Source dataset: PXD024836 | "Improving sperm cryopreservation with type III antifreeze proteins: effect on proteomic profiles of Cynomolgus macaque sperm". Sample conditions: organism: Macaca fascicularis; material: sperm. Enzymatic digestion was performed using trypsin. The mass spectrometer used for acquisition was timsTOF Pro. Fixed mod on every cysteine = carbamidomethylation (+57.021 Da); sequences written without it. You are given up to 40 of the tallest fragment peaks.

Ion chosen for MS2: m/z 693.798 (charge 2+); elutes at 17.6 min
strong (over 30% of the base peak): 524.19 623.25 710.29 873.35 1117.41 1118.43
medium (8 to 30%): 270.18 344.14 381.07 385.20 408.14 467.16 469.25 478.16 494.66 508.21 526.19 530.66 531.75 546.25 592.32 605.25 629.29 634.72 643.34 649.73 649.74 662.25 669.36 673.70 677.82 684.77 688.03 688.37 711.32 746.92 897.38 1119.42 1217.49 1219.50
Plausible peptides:
- VAVDEYSVGCCK [firm, 99%]
Theoretical neutral mass: 1385.5955 Da
Matched intensity: 43%
Specificity: one end was not made by the enzyme
Residues the ladder does not order: V1-V3, C10-K12
Ion assignments: b3 = 270.18 | b4 = 385.20 | int DEY = 408.14 | y3 = 467.16 | y4 = 524.19 | y5 = 623.25 | y6 = 710.29 | y7 = 873.35 | y9 = 1117.41